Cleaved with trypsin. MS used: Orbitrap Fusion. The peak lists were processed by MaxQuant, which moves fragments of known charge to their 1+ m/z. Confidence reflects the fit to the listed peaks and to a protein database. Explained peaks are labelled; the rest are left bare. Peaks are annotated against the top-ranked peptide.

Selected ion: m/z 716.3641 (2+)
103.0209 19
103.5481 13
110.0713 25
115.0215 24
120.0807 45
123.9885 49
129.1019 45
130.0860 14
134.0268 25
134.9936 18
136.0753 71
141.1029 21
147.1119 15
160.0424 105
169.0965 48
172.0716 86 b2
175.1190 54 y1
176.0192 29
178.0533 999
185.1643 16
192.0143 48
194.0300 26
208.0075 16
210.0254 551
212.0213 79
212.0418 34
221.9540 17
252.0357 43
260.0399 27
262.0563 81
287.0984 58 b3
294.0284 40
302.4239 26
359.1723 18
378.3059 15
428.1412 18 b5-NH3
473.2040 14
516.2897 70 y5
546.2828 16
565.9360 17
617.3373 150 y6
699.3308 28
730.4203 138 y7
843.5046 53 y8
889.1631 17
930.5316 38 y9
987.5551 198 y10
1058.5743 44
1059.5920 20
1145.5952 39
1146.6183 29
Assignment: NGDSAGSILTGGLNR
Estimated confidence: 0.99
Elemental formula: C57H98N20O23
Observed mass: 1430.714 Da